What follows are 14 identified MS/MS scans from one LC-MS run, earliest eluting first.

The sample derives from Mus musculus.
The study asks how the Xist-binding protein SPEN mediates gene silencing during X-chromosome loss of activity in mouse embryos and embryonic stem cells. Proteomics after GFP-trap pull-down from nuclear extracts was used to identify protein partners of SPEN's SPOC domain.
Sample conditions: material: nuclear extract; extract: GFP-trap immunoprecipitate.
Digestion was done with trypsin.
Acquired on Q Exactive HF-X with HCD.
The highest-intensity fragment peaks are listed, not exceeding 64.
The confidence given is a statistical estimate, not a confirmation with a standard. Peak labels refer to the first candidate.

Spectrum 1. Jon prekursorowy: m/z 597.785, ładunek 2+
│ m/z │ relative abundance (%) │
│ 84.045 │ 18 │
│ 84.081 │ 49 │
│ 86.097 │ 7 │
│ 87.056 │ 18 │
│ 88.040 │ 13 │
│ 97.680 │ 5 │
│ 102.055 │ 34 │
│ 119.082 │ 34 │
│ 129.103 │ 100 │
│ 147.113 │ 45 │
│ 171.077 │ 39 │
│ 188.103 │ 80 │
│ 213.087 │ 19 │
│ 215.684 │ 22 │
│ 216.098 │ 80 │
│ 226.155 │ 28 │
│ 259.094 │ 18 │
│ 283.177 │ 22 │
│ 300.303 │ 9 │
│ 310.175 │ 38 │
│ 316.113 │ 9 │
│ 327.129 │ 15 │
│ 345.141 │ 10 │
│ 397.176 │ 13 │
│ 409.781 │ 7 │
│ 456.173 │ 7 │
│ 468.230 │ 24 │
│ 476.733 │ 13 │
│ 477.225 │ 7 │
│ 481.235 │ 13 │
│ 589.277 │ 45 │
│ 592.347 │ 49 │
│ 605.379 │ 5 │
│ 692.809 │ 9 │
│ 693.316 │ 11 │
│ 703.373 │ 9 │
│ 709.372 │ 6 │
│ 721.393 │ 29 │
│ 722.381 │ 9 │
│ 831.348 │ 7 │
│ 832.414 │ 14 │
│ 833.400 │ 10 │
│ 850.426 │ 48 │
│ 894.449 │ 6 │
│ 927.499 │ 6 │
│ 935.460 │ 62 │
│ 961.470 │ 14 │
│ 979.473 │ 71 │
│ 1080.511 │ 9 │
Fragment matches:
- y1-H2O, 129.103
- a2, 188.103
- b2, 216.098
- y8, 979.473
- immonium K-NH3, 84.081
- y5, 592.347
- y7, 850.426
- p-NH3++, 589.277
- y1, 147.113
- y2, 310.175
- immonium E, 102.055
- y6, 721.393
- internal PK, 226.155
- internal GPK, 283.177
- immonium E-H2O, 84.045
- a1, 87.056
- internal EE, 259.094
- b3-H2O, 327.129
- y8-H2O, 961.470
- y7-H2O, 832.414
- y8-H2O++, 481.235
- b3, 345.141
- y7-NH3, 833.400
- internal EEG, 316.113
- y9, 1080.511
- y6-H2O, 703.373
- b4-H2O, 456.173
Call: NTEEEGPKYK
How sure: 99%
Stretches of unproven order: G6-K8

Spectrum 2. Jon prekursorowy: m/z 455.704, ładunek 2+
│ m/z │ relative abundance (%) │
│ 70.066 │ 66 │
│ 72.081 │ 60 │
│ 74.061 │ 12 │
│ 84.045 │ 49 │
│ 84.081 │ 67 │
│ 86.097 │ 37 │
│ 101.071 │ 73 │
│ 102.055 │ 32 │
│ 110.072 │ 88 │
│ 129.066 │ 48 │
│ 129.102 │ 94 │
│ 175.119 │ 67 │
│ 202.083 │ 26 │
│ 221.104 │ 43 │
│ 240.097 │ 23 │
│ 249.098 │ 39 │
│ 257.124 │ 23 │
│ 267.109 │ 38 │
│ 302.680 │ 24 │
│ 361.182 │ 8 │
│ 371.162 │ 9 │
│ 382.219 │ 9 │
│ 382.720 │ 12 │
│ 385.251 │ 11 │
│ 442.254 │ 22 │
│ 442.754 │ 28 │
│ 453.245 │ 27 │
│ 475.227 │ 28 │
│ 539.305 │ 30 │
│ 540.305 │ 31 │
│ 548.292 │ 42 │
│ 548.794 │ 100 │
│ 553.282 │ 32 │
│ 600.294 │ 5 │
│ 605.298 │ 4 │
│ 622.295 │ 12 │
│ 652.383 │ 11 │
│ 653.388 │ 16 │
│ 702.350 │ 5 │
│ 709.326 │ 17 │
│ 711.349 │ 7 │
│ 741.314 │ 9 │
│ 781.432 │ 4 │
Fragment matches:
- y1, 175.119
- y4, 475.227
- b2, 202.083
- y6, 709.326
- y5, 622.295
- y3, 361.182
Call: SNSFNADR
How sure: 90%
Stretches of unproven order: S1-N2, A6-D7

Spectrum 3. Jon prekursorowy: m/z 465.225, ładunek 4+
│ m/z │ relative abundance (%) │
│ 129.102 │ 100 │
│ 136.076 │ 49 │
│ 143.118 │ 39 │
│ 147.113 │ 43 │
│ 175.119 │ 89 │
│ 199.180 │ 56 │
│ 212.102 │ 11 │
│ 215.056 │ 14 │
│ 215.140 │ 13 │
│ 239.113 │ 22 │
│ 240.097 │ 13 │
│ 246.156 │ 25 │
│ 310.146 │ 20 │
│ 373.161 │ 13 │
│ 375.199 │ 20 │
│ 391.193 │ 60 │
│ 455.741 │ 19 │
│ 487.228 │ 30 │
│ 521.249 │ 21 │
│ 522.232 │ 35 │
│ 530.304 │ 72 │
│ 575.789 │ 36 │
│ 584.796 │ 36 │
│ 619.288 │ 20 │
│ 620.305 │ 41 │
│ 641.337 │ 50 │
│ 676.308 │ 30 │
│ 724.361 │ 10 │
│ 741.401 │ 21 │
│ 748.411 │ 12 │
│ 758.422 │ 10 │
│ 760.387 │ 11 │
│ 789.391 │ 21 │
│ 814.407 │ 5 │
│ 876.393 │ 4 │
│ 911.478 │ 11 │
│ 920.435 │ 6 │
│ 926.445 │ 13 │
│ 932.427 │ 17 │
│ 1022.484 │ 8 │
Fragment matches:
- y1, 175.119
- y3, 391.193
- b12++, 620.305
- y4, 522.232
- b5, 487.228
- y6, 676.308
- y7, 789.391
- y5++, 310.146
- y5, 619.288
- b9, 932.427
- y8, 926.445
Call: GDTRGPPNHHLGPMSER
How sure: 99%
Stretches of unproven order: G1-G5, P6-H9, S15-E16

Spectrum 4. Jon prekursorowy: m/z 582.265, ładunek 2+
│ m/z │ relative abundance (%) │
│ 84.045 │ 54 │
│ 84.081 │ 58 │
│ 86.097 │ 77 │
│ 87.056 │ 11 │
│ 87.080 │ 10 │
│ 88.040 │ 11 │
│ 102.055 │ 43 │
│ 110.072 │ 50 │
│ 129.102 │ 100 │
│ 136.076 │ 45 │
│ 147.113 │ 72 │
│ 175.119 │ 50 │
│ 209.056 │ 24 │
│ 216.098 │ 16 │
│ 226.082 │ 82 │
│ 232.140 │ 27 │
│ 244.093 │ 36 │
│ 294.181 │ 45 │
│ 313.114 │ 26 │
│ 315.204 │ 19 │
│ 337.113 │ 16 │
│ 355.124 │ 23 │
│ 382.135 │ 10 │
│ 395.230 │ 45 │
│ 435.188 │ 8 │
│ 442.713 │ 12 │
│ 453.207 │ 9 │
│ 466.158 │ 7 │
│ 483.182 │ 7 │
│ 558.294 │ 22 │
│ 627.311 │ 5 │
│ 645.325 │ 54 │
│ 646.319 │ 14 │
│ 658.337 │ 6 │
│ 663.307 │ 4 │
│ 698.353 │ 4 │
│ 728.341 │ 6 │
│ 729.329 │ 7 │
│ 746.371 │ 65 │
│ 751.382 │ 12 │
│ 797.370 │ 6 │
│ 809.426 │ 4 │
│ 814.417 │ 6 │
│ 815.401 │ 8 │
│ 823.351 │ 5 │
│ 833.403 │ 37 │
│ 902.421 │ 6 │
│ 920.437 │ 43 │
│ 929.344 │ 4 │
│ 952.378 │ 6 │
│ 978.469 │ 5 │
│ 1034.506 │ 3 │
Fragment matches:
- y1-H2O, 129.102
- b2-H2O, 226.082
- y1, 147.113
- y6, 746.371
- immonium K-NH3, 84.081
- immonium E-H2O, 84.045
- y5, 645.325
- y2, 294.181
- immonium Y, 136.076
- y3, 395.230
- a1, 102.055
- y8, 920.437
- y7, 833.403
- b2, 244.093
- b3-H2O, 313.114
- y4, 558.294
- a2, 216.098
- immonium N, 87.056
- y7-H2O, 815.401
- y8-H2O, 902.421
- y5-H2O, 627.311
Call: ENSSTSYTFK
How sure: 99%
Stretches of unproven order: E1-N2

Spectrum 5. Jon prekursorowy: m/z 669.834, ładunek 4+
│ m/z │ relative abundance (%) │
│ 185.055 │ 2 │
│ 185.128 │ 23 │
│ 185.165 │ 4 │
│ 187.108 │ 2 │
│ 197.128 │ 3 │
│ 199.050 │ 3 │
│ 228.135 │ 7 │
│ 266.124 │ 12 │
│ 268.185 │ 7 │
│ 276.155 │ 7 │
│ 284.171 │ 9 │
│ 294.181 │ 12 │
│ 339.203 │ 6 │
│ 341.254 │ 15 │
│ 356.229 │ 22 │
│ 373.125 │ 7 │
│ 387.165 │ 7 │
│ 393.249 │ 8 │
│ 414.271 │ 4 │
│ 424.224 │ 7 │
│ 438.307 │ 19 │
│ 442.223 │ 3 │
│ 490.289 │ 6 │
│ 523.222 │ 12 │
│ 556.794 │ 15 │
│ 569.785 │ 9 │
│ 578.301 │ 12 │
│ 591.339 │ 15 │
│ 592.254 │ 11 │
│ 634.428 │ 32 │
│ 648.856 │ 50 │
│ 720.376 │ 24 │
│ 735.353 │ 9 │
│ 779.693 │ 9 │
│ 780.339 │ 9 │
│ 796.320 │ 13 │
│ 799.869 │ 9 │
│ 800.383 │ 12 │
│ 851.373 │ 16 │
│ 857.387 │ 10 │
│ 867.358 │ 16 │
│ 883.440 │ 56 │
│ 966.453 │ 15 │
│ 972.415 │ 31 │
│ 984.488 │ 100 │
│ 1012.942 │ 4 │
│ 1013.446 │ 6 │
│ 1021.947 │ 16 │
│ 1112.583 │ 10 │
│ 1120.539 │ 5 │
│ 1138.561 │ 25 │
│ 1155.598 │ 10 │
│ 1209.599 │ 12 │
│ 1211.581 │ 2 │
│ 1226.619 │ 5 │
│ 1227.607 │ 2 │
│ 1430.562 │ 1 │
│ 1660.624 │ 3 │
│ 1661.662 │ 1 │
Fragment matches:
- b6, 634.428
- y16++, 972.415
- b4, 438.307
- y17++, 1021.947
- b3, 341.254
- internal VPP, 294.181
- y14++, 857.387
- y2, 284.171
- y13++, 799.869
- y12++, 735.353
- internal VPPV, 393.249
- b5++, 268.185
- y17-H2O++ 13C, 1013.446
- y17-H2O++, 1012.942
Call: KLVPPVVDDDEEEERQIGNTEHK
How sure: 90%
Stretches of unproven order: K1-V3, E12-E21, H22-K23

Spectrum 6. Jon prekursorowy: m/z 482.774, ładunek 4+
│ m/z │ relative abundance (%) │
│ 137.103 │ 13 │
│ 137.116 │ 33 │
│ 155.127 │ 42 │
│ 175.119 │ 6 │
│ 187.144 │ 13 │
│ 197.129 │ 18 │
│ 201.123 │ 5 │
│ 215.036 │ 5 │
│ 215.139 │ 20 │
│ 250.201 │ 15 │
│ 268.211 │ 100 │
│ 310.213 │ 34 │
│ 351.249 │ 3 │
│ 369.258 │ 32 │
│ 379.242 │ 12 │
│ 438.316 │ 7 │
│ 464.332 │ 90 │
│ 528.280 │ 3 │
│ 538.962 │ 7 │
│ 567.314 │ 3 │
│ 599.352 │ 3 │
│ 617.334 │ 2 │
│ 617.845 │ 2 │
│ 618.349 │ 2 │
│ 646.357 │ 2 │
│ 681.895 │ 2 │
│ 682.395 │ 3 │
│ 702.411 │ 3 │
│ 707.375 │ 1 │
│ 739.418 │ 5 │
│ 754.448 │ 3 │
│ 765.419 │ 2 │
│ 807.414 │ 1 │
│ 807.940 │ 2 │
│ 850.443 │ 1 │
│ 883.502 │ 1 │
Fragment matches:
- y13+++, 538.962
- y1, 175.119
- y12++, 739.418
- b2, 201.123
- y11++ 13C, 682.395
- y10++ 13C, 618.349
- y11++, 681.895
- y10++, 617.845
- y13++, 807.940
Call: VTIHDKTEINLVSFRR
How sure: 90%
Stretches of unproven order: V1-T2, T7-R15

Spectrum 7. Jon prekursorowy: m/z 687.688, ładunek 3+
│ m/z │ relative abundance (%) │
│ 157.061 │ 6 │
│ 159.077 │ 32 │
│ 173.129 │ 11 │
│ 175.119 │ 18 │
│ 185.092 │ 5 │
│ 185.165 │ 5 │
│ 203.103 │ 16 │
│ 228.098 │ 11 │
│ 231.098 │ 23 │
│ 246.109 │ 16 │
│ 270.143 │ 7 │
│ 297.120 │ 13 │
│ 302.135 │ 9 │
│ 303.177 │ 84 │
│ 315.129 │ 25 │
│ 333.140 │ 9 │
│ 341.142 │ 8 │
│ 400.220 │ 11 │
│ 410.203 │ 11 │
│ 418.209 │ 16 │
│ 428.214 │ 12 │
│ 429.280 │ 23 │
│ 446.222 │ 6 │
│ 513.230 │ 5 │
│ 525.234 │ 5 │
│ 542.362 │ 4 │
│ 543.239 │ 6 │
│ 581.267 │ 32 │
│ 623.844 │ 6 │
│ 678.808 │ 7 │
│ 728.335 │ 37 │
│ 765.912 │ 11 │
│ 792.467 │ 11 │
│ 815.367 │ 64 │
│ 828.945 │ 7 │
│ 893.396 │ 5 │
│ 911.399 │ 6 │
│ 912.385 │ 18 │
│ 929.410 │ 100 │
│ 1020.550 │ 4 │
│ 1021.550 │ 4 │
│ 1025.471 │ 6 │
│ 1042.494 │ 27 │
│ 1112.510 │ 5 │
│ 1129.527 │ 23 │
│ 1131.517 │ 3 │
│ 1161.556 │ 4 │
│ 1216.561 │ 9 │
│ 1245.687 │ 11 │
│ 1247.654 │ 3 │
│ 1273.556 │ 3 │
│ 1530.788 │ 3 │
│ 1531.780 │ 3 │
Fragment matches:
- b2, 231.098
- y4, 429.280
- a2, 203.103
- y11, 1245.687
- y14++, 765.912
- y7, 792.467
- b3, 302.135
- b5-H2O, 513.230
- y5, 542.362
- y14 13C, 1531.780
- y14, 1530.788
Call: TEATQPSTPQDISYLPKGK
How sure: 90%
Stretches of unproven order: T1-E2, T4-Q5, P6-T8, P9-I12, S13-Y14, P16-K19

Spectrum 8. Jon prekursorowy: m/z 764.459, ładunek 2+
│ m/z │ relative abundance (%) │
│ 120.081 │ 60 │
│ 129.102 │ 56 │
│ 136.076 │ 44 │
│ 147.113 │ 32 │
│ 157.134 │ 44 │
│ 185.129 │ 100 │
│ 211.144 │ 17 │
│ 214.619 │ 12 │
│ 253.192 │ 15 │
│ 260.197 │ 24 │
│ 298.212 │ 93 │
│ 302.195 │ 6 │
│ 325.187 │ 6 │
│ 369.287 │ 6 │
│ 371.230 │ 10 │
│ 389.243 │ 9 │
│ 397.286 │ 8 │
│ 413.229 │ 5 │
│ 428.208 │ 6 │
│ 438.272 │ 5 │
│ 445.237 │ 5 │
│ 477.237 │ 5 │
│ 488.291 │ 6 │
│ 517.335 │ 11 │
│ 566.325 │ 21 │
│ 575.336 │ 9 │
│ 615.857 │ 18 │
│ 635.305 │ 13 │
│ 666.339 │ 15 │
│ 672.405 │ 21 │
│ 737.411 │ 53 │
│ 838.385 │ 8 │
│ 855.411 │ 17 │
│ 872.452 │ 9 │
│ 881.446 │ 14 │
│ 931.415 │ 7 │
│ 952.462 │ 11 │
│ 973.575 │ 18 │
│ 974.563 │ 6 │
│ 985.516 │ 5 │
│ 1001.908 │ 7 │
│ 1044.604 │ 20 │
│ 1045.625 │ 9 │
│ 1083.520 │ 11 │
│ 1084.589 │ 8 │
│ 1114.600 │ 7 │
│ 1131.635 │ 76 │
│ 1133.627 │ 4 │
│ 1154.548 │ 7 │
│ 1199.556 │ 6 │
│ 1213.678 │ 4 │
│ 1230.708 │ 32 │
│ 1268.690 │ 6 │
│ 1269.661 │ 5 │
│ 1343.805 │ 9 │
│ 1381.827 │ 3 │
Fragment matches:
- b2, 185.129
- b3, 298.212
- y10, 1131.635
- y1-H2O, 129.102
- a2, 157.134
- y1, 147.113
- y11, 1230.708
- y2, 260.197
- y10++, 566.325
- y12++, 672.405
- y9, 1044.604
- y8, 973.575
- y11++, 615.857
- y4, 517.335
- y3-H2O, 371.230
- y12, 1343.805
- y3, 389.243
- b4, 397.286
- y10-NH3, 1114.600
- a4, 369.287
- y11-NH3, 1213.678
- b13, 1381.827
Call: ALLVSANQTLKELK
How sure: 99%
Stretches of unproven order: A1-L2, N7-L10

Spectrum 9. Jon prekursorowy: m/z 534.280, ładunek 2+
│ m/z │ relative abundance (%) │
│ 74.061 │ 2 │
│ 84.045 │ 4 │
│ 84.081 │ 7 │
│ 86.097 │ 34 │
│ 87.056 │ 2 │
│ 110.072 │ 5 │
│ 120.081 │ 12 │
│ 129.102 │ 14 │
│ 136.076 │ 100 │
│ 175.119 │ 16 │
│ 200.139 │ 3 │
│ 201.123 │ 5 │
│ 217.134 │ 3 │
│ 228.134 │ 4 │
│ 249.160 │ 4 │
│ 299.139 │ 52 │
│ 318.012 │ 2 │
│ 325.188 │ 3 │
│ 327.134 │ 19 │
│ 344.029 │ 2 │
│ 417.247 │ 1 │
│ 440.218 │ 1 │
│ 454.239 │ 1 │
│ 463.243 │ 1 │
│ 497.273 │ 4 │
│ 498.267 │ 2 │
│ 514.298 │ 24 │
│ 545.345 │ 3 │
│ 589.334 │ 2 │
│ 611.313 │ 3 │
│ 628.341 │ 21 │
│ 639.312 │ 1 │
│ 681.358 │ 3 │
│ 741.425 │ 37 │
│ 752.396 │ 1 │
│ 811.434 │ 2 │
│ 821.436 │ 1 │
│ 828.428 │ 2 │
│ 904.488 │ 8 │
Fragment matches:
- immonium Y, 136.076
- a2, 299.139
- y6, 741.425
- immonium L/I, 86.097
- y4, 514.298
- y5, 628.341
- b2, 327.134
- y1, 175.119
- y7, 904.488
- y4-NH3, 497.273
- immonium E-H2O, 84.045
- internal LN, 228.134
- internal LN-CO, 200.139
- y5-NH3, 611.313
- internal LNP, 325.188
- immonium N, 87.056
- y3, 417.247
- b3, 440.218
Call: YYLNPLER
How sure: 99%
Stretches of unproven order: L6-E7

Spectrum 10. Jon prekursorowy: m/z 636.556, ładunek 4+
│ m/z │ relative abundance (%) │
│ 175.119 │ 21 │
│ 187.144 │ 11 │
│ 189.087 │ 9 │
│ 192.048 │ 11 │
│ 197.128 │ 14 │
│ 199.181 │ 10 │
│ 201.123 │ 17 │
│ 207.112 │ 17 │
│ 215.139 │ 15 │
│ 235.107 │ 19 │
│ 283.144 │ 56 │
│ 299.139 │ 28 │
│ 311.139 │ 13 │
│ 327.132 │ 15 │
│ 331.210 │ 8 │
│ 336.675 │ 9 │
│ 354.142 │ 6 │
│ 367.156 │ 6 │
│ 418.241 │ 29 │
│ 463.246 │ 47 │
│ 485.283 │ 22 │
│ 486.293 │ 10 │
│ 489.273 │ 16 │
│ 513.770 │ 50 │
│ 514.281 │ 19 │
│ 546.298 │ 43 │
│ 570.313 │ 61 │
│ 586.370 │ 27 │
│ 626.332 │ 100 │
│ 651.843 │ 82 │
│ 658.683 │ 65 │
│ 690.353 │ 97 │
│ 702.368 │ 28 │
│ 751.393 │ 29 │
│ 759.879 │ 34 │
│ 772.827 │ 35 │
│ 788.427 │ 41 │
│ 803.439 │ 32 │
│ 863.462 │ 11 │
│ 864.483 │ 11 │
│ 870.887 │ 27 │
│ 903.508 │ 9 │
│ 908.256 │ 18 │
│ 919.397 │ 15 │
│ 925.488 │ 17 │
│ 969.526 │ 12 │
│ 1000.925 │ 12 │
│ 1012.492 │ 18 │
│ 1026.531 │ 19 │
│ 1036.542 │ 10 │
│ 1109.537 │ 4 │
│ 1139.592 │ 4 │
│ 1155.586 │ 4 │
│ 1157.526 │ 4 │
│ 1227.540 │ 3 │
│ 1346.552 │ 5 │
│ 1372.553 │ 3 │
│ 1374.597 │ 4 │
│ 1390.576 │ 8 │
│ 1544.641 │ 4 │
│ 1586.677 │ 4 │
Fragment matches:
- y8, 690.353
- y6, 546.298
- b14++, 772.827
- y9, 803.439
- y4, 418.241
- b16++, 870.887
- y1, 175.119
- y5, 489.273
- y8-H2O++, 336.675
- y3, 331.210
- b4, 367.156
- b12, 1346.552
- b14, 1544.641
Call: GPPDFSSDEEREPTPVLGSGASVGR
How sure: 90%
Stretches of unproven order: G1-D4, F5-E12, P13-T14, P15-V16, G18-S19, V23-G24

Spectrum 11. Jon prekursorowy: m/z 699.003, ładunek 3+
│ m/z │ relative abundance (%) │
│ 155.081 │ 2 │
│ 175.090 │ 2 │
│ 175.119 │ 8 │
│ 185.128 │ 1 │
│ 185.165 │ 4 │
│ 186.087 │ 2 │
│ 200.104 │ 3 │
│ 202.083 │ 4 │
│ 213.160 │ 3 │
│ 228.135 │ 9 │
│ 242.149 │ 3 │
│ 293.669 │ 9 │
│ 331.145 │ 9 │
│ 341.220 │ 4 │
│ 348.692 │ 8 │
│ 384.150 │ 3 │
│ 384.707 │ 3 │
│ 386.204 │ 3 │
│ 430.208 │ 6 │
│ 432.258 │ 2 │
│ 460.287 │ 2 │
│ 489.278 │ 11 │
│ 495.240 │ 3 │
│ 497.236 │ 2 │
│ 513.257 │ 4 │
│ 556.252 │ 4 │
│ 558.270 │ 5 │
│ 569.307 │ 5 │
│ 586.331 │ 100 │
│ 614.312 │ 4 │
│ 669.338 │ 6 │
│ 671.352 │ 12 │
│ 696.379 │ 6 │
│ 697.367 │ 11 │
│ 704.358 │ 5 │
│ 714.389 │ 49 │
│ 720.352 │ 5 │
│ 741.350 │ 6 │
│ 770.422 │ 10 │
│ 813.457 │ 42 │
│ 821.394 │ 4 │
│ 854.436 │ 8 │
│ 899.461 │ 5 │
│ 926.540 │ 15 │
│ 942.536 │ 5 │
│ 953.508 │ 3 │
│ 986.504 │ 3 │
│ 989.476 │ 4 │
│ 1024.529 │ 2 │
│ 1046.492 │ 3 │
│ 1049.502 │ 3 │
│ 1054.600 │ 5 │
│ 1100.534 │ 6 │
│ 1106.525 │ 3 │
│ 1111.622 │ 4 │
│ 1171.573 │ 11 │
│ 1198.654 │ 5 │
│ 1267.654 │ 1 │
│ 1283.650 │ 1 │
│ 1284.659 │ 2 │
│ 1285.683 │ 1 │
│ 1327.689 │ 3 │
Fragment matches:
- y1, 175.119
- y6, 704.358
- b6, 720.352
- b7, 821.394
- y9, 989.476
- y9++, 495.240
- b10, 1106.525
- y10, 1046.492
- b9, 1049.502
- y4, 460.287
Call: RFGMLDTIDGPGMEDTALR
How sure: 90%
Stretches of unproven order: R1-D6, I8-D9, P11-M13, E14-D15, T16-L18

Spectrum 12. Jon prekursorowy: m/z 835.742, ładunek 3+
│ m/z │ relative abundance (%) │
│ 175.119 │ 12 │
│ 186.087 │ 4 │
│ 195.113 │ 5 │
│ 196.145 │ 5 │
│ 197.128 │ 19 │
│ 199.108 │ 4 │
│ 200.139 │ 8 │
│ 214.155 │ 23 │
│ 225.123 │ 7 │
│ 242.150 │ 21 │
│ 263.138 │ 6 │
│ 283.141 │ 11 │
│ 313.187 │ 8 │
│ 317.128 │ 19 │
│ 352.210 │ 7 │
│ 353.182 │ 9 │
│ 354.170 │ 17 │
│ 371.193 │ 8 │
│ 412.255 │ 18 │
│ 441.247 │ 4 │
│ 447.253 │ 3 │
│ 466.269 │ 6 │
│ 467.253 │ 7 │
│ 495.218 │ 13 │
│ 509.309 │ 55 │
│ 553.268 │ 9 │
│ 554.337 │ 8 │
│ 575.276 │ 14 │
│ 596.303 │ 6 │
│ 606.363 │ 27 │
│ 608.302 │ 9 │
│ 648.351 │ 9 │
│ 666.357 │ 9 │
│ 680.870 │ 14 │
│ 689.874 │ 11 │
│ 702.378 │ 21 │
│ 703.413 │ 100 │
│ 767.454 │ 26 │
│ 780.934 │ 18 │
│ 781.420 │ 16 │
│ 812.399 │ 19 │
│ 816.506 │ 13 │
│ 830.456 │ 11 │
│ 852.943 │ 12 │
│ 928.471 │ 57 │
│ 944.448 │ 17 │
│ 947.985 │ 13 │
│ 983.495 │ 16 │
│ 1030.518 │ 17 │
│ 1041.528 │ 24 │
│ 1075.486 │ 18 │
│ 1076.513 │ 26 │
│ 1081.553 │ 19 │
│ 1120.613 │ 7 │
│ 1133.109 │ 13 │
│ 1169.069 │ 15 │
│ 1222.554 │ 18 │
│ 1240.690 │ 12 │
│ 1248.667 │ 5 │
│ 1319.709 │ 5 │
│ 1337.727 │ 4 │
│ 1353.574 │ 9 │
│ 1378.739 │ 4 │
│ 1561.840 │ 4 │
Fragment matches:
- y19++, 1076.513
- b4, 354.170
- y17++, 983.495
- y21++, 1169.069
- y16++, 947.985
- y1, 175.119
- y10++, 648.351
Call: APGQADANGEALDNVFFESLQRR
How sure: 90%
Stretches of unproven order: A1-P2, G3-Q4, A5-D6, N8-D13, N14-R22
Probable second peptide in the scan: MGQMFMYDLYQSR (2+, m/z 835.36): b3 317.128, y5 666.357, y7 944.448, y8 1075.486, y9 1222.554

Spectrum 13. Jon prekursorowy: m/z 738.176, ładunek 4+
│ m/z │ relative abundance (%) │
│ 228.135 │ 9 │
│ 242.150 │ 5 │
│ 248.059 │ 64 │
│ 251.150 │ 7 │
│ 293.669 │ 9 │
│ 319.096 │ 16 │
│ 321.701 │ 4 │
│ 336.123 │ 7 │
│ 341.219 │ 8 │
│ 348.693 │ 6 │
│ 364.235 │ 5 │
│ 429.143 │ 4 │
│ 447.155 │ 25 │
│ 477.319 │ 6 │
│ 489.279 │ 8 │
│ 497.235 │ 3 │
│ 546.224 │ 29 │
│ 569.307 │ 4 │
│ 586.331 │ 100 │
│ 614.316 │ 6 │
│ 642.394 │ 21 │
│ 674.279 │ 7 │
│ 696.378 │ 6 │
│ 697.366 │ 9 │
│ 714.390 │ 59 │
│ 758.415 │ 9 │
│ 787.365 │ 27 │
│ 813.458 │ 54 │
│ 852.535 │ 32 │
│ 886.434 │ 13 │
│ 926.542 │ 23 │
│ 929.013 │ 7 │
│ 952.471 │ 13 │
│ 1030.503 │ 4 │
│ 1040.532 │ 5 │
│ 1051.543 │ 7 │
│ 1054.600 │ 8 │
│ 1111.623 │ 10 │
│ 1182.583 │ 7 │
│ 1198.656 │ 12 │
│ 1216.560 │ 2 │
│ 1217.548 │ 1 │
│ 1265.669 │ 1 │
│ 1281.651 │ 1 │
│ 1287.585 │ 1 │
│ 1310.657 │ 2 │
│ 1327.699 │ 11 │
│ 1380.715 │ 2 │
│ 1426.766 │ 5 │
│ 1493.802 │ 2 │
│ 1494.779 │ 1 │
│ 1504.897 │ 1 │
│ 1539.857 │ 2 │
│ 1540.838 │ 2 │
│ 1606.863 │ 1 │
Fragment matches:
- b10-NH3++, 586.331
- y8, 852.535
- y6, 642.394
- b13++, 758.415
- b8-NH3++, 489.279
- b2, 251.150
- b16++, 929.013
- b4, 477.319
- b3, 364.235
- y6++, 321.701
Call: HLILPEKYPPPTELLDLQPLPVSALR
How sure: 90%
Stretches of unproven order: H1-L2, P5-E13, L14-D16, L17-Q18, P19-L20, P21-R26

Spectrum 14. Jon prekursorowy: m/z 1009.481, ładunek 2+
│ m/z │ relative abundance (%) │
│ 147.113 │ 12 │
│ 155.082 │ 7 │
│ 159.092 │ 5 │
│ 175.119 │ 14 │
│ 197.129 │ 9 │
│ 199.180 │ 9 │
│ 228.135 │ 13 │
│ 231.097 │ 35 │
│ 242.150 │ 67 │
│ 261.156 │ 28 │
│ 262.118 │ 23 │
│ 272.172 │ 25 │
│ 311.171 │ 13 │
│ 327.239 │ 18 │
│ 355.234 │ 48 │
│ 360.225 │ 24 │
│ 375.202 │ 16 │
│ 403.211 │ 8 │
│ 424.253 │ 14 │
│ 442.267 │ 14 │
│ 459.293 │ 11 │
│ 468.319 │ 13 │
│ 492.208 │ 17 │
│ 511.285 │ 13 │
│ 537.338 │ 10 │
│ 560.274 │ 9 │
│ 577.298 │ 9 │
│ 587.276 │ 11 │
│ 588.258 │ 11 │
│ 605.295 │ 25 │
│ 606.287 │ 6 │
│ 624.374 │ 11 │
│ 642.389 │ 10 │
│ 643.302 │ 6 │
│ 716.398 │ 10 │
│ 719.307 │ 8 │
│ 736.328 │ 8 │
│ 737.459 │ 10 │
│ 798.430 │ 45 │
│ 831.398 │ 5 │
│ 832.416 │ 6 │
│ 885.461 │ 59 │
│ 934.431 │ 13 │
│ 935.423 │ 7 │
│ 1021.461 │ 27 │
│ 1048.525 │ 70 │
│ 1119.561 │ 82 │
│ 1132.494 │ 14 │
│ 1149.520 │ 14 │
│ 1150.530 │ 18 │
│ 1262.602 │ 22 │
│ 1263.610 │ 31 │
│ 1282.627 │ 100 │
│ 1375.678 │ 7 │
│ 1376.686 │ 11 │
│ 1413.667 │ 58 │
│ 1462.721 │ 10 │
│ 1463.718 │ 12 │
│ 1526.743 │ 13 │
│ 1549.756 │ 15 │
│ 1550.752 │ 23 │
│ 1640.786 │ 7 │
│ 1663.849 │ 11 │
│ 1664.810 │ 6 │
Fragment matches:
- y11, 1282.627
- y10, 1119.561
- y9, 1048.525
- y8, 885.461
- y12, 1413.667
- y7, 798.430
- b2, 231.097
- b5, 605.295
- y2, 272.172
- internal FN, 262.118
- b4, 492.208
- internal FNL, 375.202
- y1, 175.119
- y13, 1526.743
- internal NL, 228.135
- b5-NH3, 588.258
- b5-H2O, 587.276
- a5, 577.298
- y3, 403.211
- b6-NH3, 719.307
- b6, 736.328
- y14, 1640.786
Call: TEFNLMYAYSPLNAMPR
How sure: 99%
Stretches of unproven order: T1-E2, P11-A14